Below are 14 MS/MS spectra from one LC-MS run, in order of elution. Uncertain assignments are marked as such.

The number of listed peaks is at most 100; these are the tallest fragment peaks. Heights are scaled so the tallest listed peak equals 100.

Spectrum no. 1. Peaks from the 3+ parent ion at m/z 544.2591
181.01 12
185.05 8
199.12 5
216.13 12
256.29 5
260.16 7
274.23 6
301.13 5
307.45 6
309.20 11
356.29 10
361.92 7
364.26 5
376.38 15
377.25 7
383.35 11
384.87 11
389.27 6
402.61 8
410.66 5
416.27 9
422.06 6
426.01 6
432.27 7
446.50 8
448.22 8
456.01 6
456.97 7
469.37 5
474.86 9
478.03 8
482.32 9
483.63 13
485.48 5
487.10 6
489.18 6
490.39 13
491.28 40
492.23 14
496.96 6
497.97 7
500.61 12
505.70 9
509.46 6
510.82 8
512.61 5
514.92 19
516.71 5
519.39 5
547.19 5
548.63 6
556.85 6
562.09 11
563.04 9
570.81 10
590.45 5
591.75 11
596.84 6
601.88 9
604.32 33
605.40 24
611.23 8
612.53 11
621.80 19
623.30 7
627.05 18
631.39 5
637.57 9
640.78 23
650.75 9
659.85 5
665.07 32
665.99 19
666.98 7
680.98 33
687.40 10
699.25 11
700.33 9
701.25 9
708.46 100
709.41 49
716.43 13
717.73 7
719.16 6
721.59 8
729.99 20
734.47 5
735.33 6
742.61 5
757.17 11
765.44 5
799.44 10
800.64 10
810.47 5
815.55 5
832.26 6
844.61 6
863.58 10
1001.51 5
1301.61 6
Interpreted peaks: 199.12 b2-NH3, 216.13 b2, 376.38 y3, 384.87 b7 2+, 432.27 y7 2+, 491.28 y4, 492.23 y4 13C, 570.81 b10 2+, 604.32 y5, 612.53 y10-H2O 2+, 621.80 y10 2+, 631.39 b6, 665.07 y11 2+, 708.46 y12 2+, 765.44 y13 2+, 863.58 y7
Best hit: TNSSQLHC(cam)VLN(deam)SNR, probability 70%; alternatively TNSSQLHC(cam)VLNSN(deam)R, probability 30%

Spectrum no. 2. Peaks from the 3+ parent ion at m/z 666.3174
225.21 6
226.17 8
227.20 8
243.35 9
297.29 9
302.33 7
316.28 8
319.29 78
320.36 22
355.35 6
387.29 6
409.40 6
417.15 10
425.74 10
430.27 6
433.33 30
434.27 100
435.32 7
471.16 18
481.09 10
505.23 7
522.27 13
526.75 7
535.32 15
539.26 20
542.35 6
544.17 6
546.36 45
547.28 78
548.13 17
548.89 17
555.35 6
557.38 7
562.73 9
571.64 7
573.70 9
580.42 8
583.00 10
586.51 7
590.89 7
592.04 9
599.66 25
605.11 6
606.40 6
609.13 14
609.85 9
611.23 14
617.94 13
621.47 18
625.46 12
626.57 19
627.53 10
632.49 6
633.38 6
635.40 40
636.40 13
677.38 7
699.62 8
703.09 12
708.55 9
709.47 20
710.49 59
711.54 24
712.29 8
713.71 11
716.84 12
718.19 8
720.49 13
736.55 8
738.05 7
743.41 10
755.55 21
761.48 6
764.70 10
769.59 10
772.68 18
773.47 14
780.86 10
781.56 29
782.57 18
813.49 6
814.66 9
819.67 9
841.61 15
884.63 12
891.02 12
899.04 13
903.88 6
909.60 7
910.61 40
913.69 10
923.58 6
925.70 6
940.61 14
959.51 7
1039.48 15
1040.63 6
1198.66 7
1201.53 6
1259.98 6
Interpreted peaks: 297.29 b3-H2O, 302.33 y3-NH3, 319.29 y3, 434.27 y4, 435.32 y4 13C, 522.27 b13 3+, 547.28 y5, 548.13 y5 13C, 557.38 b5, 609.13 b10 2+, 635.40 b11-H2O 2+, 677.38 y11 2+, 710.49 y6, 711.54 y6 13C, 755.55 b7-NH3, 772.68 b7, 781.56 y7, 899.04 y15 2+, 910.61 y8, 940.61 b8-H2O, 1039.48 y9, 1040.63 y9 13C, 1198.66 b10-H2O
Best hit: EANKNSKWEEAYIN(deam)SGR, probability 95%
Mass error: +0.9 ppm | Residues whose order the peaks leave open: E1-A2, N3-N5, S15-R17

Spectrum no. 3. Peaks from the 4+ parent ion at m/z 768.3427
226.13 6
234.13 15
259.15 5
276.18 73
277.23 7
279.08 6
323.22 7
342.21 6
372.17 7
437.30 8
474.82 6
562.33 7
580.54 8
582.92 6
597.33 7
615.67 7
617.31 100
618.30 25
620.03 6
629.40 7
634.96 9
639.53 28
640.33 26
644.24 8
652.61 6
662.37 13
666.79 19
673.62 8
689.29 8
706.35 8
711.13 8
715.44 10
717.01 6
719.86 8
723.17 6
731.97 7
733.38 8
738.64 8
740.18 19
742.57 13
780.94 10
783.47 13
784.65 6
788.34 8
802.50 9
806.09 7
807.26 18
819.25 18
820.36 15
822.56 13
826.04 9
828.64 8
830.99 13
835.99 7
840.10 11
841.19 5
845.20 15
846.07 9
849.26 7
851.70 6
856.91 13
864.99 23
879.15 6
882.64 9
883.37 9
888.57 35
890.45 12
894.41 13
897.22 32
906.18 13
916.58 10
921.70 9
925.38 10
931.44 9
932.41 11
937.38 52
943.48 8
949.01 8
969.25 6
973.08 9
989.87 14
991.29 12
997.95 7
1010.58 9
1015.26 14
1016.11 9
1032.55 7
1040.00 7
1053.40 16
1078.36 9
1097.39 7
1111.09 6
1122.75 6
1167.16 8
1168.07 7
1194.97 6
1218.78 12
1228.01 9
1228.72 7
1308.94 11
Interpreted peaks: none
Best hit: no confident match

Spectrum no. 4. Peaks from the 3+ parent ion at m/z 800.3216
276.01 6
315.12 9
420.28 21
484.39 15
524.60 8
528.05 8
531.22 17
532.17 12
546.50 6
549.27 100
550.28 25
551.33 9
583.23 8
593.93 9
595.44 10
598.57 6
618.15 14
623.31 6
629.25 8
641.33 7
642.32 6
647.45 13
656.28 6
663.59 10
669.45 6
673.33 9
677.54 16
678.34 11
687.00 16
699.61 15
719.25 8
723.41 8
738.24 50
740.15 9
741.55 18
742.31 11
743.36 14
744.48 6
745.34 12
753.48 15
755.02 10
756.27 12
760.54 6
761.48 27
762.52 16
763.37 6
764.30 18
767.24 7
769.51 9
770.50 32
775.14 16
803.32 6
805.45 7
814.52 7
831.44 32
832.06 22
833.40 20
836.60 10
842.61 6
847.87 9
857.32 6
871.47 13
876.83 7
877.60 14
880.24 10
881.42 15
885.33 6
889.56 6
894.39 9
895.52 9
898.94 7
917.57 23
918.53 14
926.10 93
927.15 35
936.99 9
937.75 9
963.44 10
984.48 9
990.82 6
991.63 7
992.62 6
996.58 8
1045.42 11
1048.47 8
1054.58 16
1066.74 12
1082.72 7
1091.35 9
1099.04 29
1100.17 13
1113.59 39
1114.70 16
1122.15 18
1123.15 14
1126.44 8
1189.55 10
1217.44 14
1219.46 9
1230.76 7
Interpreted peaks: 420.28 y3, 549.27 y4, 550.28 y4 13C, 623.31 b4, 673.33 y10 2+, 699.61 y16 3+, 738.24 b5, 753.48 y11 2+, 761.48 y6, 762.52 y6 13C, 831.44 y13 2+, 894.39 b7, 917.57 y7, 918.53 y7 13C, 926.10 b14 2+, 1045.42 y8, 1048.47 y16 2+, 1054.58 b8, 1217.44 b9
Best hit: C(pyrocam)C(cam)YRDGVC(cam)YHQRPDENMR, probability 85%
Mass error: -1.3 ppm | Residues whose order the peaks leave open: C1-C2, Y3-R4, G6-V7, P13-D14, N16-R18

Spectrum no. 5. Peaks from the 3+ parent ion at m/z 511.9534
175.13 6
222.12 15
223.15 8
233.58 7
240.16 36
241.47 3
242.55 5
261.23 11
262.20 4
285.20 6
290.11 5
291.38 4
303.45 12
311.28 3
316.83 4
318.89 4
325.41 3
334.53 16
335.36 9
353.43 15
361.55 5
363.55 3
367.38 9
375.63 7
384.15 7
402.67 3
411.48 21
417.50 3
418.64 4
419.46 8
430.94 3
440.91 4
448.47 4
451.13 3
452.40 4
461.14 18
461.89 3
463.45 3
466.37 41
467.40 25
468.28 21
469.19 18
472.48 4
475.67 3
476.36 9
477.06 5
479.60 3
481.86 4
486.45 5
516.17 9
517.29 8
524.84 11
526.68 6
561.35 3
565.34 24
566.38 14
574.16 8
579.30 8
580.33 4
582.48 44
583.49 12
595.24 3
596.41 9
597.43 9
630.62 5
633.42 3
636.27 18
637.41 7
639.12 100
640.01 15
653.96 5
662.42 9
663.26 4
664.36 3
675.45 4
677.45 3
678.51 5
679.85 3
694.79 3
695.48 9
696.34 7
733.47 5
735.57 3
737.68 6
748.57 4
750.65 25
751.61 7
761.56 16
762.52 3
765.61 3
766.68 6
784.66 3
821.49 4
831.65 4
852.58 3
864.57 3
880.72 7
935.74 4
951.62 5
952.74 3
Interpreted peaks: 175.13 y1, 240.16 b2-H2O, 303.45 y2, 353.43 b3-H2O, 411.48 y7 2+, 461.14 y8 2+, 466.37 y3, 476.36 b9-H2O 2+, 486.45 b4, 524.84 y9 2+, 565.34 y4, 582.48 y10 2+, 596.41 b5-H2O, 597.43 b5-NH3, 636.27 y5, 637.41 y5 13C, 639.12 y11 2+, 695.48 b6-H2O, 750.65 y6, 751.61 y6 13C, 821.49 y7
Best hit: EKLN(deam)QVANAVYKR, probability 95%
Mass error: +4.7 ppm | Residues whose order the peaks leave open: E1-K2

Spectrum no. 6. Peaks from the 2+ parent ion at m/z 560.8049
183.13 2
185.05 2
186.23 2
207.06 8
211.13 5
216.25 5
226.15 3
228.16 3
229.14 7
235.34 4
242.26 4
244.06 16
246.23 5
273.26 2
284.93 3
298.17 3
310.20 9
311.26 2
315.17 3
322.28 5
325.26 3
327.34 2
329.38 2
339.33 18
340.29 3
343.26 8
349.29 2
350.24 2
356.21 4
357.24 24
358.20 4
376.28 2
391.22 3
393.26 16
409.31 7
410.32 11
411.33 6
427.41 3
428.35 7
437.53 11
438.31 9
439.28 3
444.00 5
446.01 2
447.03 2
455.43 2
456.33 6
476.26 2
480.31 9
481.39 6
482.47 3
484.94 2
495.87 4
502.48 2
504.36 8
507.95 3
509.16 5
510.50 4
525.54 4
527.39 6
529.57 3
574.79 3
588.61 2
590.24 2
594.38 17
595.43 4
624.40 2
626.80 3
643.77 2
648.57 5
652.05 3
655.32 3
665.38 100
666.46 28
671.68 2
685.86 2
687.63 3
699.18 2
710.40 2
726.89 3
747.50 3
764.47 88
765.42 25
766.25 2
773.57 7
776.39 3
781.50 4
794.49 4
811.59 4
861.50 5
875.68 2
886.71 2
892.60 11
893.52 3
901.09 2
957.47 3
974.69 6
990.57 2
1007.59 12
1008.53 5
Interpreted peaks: 211.13 b2-H2O, 229.14 b2, 310.20 y2, 339.33 b3-H2O, 357.24 b3, 358.20 b3 13C, 409.31 y3, 428.35 a4, 456.33 b4, 480.31 y4, 527.39 b5, 594.38 y5, 595.43 y5 13C, 624.40 b6-NH3, 665.38 y6, 666.46 y6 13C, 747.50 y7-NH3, 764.47 y7, 765.42 y7 13C, 794.49 b8-NH3, 892.60 y8, 893.52 y8 13C, 957.47 b9-NH3, 990.57 y9-NH3, 1007.59 y9, 1008.53 y9 13C
Best hit: LN(deam)QVANAVYK, probability 65%; alternatively LNQ(deam)VANAVYK, probability 30%

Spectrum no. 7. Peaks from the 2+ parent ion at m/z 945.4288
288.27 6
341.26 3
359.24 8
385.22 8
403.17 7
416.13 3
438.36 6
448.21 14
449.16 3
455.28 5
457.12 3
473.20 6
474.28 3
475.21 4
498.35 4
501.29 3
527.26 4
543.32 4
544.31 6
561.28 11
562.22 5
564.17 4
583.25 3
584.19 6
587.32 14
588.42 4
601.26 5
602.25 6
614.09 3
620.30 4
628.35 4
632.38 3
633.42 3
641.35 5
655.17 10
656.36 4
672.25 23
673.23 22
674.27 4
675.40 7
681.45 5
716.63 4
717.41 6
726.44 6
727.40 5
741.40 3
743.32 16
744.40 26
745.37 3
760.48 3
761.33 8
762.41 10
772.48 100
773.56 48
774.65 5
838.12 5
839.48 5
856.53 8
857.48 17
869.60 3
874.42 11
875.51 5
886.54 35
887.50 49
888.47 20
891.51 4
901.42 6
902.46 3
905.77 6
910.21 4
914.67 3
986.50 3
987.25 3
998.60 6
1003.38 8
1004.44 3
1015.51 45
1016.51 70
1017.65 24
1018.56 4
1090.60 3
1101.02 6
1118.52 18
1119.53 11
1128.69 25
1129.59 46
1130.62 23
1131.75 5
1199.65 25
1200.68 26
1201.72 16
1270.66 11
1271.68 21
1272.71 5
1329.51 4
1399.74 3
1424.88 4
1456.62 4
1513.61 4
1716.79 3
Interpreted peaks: 288.27 y2, 359.24 b3-H2O, 416.13 b4-H2O, 448.21 y3, 449.16 y3 13C, 473.20 b5-H2O, 543.32 y4-H2O, 544.31 y4-NH3, 561.28 y4, 562.22 y4 13C, 601.26 b6-H2O, 602.25 b6-NH3, 672.25 b7-H2O, 675.40 y5, 743.32 b8-H2O, 744.40 b8-NH3, 745.37 b8-NH3 13C, 761.33 b8, 772.48 y6, 773.56 y6 13C, 856.53 b9-H2O, 857.48 b9-NH3, 874.42 b9, 875.51 b9 13C, 887.50 y7, 888.47 y7 13C, 986.50 b10-NH3, 998.60 y8-H2O, 1003.38 b10, 1004.44 b10 13C, 1016.51 y8, 1017.65 y8 13C, 1118.52 b11, 1119.53 b11 13C, 1129.59 y9, 1130.62 y9 13C, 1200.68 y10, 1201.72 y10 13C, 1271.68 y11, 1272.71 y11 13C, 1329.51 b13, 1399.74 y12
Best hit: ESC(cam)GGQAAIEN(deam)PNLC(cam)LR, probability 90%; alternatively ESC(cam)GGQ(deam)AAIENPNLC(cam)LR, probability 5%
Mass error: +1.2 ppm | Residues whose order the peaks leave open: E1-G5, L16-R17

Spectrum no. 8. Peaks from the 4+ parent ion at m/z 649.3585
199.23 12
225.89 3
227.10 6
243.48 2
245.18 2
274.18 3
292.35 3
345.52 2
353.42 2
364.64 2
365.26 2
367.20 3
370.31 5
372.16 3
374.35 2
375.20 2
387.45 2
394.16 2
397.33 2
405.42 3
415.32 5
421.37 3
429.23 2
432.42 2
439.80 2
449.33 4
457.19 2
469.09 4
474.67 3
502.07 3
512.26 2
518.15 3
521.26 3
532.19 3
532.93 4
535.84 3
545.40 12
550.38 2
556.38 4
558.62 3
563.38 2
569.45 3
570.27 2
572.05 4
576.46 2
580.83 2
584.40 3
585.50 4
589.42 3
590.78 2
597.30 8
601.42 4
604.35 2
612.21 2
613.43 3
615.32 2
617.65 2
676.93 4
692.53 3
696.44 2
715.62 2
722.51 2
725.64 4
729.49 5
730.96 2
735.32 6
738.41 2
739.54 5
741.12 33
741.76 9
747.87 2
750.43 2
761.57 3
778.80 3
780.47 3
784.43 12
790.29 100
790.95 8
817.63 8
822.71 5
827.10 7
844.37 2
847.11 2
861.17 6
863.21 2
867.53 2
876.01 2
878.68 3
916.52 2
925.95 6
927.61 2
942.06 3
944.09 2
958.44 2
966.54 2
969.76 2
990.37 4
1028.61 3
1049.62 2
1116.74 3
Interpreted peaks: 199.23 a2, 227.10 b2, 374.35 b3, 545.40 y4, 725.64 y13 2+, 739.54 y6, 741.12 y20 3+, 784.43 y21-H2O 3+, 790.29 y21 3+, 817.63 y14-H2O 2+, 966.54 y8
Best hit: LIFGANEVVW(ox)GSNKPVKPPLQER, probability 70%

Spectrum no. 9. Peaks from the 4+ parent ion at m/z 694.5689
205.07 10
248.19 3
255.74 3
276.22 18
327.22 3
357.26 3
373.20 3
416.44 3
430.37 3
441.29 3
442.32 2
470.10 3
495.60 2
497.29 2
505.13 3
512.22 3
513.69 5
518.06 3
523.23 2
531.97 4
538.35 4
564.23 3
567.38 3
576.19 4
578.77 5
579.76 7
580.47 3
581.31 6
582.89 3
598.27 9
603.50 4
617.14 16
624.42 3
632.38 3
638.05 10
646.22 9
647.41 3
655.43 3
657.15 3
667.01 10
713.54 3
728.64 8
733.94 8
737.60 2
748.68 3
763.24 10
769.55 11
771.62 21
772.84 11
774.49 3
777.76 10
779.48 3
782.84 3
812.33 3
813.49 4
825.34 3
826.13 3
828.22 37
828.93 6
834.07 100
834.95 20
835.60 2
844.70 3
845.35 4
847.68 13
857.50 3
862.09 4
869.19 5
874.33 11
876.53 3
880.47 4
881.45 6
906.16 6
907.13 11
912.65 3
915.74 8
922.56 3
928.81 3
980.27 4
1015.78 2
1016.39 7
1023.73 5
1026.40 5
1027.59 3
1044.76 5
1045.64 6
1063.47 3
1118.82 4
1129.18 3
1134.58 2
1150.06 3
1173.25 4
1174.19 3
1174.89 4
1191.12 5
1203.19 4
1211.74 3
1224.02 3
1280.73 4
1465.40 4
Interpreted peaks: 205.07 b2, 276.22 b3, 373.20 b4, 512.22 y4, 632.38 b7, 646.22 y11 2+, 763.24 y20 3+, 777.76 y13 2+, 812.33 y7, 828.22 y22-H2O 3+ or y22-NH3 3+, 834.07 y14 2+, 1026.40 y9, 1027.59 y9 13C
Best hit: M(ox)GAPDSGLAEYLFDKHTLGNENNQH at M+1, probability 95%
Residues whose order the peaks leave open: M1-G2, S6-G7, L8-Y11, F13-D14, K15-H16, T17-L18, G19-E21, N22-H25

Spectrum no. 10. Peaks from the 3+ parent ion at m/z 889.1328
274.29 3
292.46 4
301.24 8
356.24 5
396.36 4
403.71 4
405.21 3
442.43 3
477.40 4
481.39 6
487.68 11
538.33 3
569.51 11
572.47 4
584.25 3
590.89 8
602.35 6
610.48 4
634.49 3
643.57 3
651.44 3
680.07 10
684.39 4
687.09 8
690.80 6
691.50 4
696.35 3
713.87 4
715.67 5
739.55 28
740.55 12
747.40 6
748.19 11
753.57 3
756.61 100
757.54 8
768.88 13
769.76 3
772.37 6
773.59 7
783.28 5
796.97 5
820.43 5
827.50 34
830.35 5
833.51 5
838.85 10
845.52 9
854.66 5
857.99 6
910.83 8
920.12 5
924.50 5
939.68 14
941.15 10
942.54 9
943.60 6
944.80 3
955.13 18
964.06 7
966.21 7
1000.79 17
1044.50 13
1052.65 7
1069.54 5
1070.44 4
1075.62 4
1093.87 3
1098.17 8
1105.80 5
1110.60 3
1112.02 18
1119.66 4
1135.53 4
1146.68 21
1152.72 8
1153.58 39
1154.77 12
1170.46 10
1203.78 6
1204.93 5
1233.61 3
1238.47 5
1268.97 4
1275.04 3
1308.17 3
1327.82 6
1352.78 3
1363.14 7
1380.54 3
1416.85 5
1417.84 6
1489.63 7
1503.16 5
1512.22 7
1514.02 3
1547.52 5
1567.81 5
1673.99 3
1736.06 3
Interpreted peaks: 301.24 b2, 442.43 y4, 739.55 y7, 740.55 y7 13C, 756.61 y15 2+, 827.50 b7, 910.83 y18-H2O 2+, 924.50 b8, 939.68 y9, 1052.65 b9, 1112.02 b21 2+, 1153.58 b10, 1154.77 b10 13C, 1203.78 y11, 1204.93 y11 13C
Best hit: NWGLRAEPQTPGPGTYTVPSLLGPR at M+1, probability 60%

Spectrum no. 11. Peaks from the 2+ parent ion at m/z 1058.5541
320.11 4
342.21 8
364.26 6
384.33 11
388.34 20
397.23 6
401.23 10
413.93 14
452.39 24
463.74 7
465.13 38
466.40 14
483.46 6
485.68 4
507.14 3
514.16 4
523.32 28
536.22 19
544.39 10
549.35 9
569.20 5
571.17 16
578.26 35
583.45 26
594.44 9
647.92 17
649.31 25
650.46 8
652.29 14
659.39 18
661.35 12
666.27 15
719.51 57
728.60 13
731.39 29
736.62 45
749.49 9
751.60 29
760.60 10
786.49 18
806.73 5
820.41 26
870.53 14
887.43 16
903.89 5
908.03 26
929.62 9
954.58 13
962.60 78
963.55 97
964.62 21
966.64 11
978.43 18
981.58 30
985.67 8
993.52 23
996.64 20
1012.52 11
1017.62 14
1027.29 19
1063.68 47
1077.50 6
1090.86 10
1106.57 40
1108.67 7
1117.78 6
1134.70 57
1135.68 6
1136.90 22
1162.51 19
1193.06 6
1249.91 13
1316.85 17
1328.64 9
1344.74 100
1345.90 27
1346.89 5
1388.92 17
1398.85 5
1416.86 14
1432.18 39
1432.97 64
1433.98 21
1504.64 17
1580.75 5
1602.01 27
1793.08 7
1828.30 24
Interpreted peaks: 388.34 y3, 661.35 y6, 962.60 y9, 963.55 b10-H2O, 964.62 b10-H2O 13C, 981.58 b10, 1063.68 y10, 1117.78 y11-NH3, 1134.70 y11, 1344.74 y13, 1345.90 y13 13C, 1602.01 y16
Best hit: LSTPDVASPLATPFGSSVVNR at M+1, probability 90%
Residues whose order the peaks leave open: L1-D5, V6-S8, P9-L10, P13-G15, S16-V18, V19-R21

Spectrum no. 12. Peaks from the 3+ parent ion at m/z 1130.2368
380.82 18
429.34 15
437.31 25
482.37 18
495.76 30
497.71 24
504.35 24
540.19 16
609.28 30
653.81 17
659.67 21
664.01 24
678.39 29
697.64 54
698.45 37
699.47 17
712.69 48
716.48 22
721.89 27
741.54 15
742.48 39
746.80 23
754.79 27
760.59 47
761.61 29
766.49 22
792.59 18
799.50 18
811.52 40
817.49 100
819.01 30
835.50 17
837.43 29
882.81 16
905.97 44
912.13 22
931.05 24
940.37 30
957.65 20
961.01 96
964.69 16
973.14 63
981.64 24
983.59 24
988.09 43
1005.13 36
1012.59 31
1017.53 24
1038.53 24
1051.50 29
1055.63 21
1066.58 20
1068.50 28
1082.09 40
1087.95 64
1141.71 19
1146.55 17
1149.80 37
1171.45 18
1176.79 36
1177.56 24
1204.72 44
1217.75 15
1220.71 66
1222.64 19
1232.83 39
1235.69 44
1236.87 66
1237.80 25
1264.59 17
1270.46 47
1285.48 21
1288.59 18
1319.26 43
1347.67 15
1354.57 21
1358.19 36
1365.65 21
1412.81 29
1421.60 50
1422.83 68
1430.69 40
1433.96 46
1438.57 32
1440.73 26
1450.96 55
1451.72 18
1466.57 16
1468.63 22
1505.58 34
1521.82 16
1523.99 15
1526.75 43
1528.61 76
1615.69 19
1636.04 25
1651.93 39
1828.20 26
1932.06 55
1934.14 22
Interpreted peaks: 380.82 y7 2+, 659.67 y6, 760.59 y7, 761.61 y7 13C, 799.50 y8-H2O, 817.49 y8, 1017.53 y10, 1068.50 b19-H2O 2+, 1087.95 y30 3+, 1217.75 y12-H2O, 1235.69 y12, 1347.67 y13-NH3, 1365.65 b25 2+, 1636.04 y16
Best hit: QQC(cam)DNSHKTPFISPLLASQ(deam)SMSIGTQIGTLK, probability 30%; alternatively QQC(cam)DNSHKTPFISPLLASQSMSIGTQIGTLK at M+1, probability 20%; alternatively QQC(cam)DN(deam)SHKTPFISPLLASQSMSIGTQIGTLK, probability 15%; alternatively QQ(deam)C(cam)DNSHKTPFISPLLASQSMSIGTQIGTLK, probability 10%

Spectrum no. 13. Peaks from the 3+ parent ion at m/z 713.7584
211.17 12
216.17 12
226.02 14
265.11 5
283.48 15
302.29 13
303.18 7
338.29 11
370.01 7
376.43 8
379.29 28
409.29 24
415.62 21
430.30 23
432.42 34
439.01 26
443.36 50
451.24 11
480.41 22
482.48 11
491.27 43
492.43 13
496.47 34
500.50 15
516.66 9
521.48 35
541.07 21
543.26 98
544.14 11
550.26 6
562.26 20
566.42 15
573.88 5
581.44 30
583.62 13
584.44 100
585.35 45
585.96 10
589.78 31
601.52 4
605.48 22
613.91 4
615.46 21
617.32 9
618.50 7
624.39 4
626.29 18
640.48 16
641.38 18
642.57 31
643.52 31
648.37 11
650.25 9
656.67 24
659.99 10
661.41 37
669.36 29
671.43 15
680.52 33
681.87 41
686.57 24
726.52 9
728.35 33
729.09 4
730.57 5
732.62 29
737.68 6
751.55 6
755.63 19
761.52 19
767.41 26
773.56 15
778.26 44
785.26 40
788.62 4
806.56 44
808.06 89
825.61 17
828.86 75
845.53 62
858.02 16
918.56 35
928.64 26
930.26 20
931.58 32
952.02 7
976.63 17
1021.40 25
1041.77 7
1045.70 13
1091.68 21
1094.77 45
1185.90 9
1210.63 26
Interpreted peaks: 443.36 b9 2+, 521.48 y10 2+, 566.42 y5-H2O, 584.44 y5, 585.35 y5 13C, 624.39 y6-NH3, 641.38 y6, 656.67 b13 2+, 728.35 y7, 778.26 b16 2+, 806.56 y16 2+, 918.56 b19 2+, 928.64 y9, 1041.77 y10, 1210.63 b12
Best hit: TLKALTADAVLLTVSGPALQR at M+1, probability 99%
Residues whose order the peaks leave open: T1-L5, T6-A9, V10-L11, P17-L19, Q20-R21

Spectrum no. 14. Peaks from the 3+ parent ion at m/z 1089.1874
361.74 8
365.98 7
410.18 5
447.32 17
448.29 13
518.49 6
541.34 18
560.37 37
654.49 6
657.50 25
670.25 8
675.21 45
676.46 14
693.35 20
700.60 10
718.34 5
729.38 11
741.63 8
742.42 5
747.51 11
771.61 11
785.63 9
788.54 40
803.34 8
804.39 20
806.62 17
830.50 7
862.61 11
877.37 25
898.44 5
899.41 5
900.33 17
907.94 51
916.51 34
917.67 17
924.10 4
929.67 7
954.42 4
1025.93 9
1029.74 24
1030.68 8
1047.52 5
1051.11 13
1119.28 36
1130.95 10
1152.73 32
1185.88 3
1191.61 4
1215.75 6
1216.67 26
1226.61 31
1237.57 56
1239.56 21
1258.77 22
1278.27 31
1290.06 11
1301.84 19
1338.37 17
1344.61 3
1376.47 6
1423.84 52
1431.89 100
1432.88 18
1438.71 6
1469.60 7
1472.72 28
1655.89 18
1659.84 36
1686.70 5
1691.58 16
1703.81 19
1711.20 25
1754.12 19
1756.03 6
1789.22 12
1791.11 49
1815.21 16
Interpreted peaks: 447.32 y4, 560.37 y5, 657.50 y6-H2O, 675.21 y6, 771.61 y7-NH3, 785.63 b7-H2O, 788.54 y7, 803.34 b7, 898.44 y8-H2O, 916.51 y8, 917.67 y8 13C, 1025.93 b19 2+, 1029.74 y9, 1030.68 y9 13C, 1119.28 b20 2+, 1215.75 y10, 1239.56 b22 2+, 1258.77 b11-H2O, 1431.89 y12, 1432.88 y12 13C, 1438.71 b26 2+, 1703.81 y15, 1791.11 y16
Best hit: LDNQGKFN(deam)AWTAQSNSASEWLQIDLGSQR, probability 30%; alternatively LDN(deam)QGKFNAWTAQSNSASEWLQIDLGSQR, probability 25%; alternatively LDNQ(deam)GKFNAWTAQSNSASEWLQIDLGSQR, probability 20%; alternatively LDNQGKFNAWTAQ(deam)SNSASEWLQIDLGSQR, probability 5%

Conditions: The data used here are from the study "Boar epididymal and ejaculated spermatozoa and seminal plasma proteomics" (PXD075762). The specimen is from Sus scrofa domesticus. The sample: strain: Pietrain; material: epididymal spermatozoa; health: mature fertile; fraction: gel band 15; extract: SDS extraction, SDS-PAGE in-gel tryptic digest. Digest: trypsin. Fragment spectra were generated by CID and measured on LTQ Orbitrap Velos. Fragments were measured at unit resolution, so match them within 0.5 m/z.